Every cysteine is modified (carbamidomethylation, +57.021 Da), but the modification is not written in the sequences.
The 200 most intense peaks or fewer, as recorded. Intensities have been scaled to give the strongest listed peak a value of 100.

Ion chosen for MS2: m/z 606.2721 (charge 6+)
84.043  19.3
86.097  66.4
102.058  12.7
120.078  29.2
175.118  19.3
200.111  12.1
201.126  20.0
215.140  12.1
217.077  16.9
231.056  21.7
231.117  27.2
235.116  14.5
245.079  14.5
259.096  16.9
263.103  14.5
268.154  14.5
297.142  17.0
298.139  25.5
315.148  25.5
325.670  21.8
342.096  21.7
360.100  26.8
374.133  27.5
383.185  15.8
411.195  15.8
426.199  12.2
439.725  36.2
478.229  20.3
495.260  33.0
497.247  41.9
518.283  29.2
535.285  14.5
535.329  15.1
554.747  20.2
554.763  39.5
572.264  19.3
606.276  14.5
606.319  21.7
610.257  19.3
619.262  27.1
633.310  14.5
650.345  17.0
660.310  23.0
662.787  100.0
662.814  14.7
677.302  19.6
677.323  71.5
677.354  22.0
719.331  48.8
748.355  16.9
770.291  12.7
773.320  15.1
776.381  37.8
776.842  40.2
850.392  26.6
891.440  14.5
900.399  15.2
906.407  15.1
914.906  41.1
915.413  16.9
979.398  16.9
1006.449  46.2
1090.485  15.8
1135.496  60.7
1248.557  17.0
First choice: KADYQAVDDEIEANLEEFDISEDDIDDGFRR, 0.99
Modifications: none | Theoretical neutral mass: 3631.6074 Da | Explained intensity: 65% | Bonds covered: 19 of 30 | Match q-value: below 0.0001 | Source protein: Calpain-2 catalytic subunit (CAPN2, P17655) | Residues whose order the peaks leave open: K1-Y4, Q5-A6, E12-E16, G28-R30
Ion assignments: imm. E-H2O at 84.043 | imm. L/I at 86.097 | imm. F at 120.078 | y1 at 175.118 | int FD at 263.103 | y4²⁺ at 268.154 | b3-NH3 at 298.139 | y5²⁺ at 325.670 | int DDE at 360.100 | y6²⁺ at 383.185 | y7²⁺ at 439.725 | b4 at 478.229 | y8²⁺ at 497.247 | y4-NH3 at 518.283 | y9²⁺ at 554.747 | prec⁶⁺ at 606.276 | y15³⁺ at 610.257 | y10²⁺ at 619.262 | y5-NH3 at 633.310 | y5 at 650.345 | b6-NH3 at 660.310 | y11²⁺ at 662.787 | b6 at 677.323 | y12²⁺ at 719.331 | b14-NH3²⁺ at 773.320 | b7 at 776.381 | y13²⁺ at 776.842 | y14²⁺ at 850.392 | y15-NH3²⁺ at 906.407 | y15²⁺ at 914.906 | y15²⁺ M+1 at 915.413 | b9 at 1006.449 | y9-H2O at 1090.485 | b10 at 1135.496 | b11 at 1248.557

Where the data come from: In terms of species, the sample is from Homo sapiens. Protease: trypsin. Spectra were acquired on TripleTOF 5600.